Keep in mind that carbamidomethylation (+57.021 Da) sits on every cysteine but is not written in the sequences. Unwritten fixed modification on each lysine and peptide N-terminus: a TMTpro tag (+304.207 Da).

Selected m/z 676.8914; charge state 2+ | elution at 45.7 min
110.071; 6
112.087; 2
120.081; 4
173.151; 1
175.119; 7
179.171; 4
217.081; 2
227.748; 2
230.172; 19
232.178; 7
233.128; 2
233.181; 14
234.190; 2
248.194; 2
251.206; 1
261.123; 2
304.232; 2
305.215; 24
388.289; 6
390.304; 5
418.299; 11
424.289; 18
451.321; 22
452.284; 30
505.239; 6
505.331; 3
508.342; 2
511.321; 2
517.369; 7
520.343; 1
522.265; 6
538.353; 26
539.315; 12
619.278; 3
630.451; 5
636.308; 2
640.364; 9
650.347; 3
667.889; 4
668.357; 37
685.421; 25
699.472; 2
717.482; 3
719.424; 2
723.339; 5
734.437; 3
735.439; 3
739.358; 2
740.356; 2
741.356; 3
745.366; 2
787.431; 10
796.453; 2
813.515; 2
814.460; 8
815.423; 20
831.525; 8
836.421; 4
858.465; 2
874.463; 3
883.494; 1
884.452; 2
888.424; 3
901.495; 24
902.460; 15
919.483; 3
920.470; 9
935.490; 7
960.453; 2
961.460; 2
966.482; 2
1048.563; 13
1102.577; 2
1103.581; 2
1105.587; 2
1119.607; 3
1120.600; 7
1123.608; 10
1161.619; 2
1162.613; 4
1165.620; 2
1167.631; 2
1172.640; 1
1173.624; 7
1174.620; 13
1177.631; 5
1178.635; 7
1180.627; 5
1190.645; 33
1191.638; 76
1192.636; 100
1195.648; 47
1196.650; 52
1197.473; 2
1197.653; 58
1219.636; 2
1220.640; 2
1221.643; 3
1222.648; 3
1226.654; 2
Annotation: 175.12 y(1)+ +R; 522.27 y(4)+ +PYS; 636.31 y(5)+ +N; 723.34 y(6)+ +S; 836.42 y(7)+ +I; 935.49 y(8)+ +V; 418.30 b(1)+ +L; 517.37 b(2)+ +V; 630.45 b(3)+ +I; 717.48 b(4)+ +S; 831.53 b(5)+ +N; 505.24 y(4)-NH3+; 619.28 y(5)-NH3+; 699.47 b(4)-H2O+; 813.52 b(5)-H2O+; 390.30 a(1)+; 667.89 prec-H2O++; 112.09 Imm-R-NH3; 305.22 tag ion
Interpretation: LVISNPYSR (prob. 0.90)
Elemental formula: C55[13C]7H102N14[15N]2O17; Theoretical neutral mass: 1351.7784 Da; Precursor mass error: -7.5 ppm; Bonds covered: 6 of 8; Observed mass: 1351.768 Da; Residues whose order the peaks leave open: P6-S8

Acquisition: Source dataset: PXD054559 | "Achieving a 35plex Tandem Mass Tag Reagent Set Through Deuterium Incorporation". The origin of the sample is Homo sapiens. Recorded for this sample: material: cells. Proteolytic enzyme: trypsin. Ion dissociation was performed by HCD.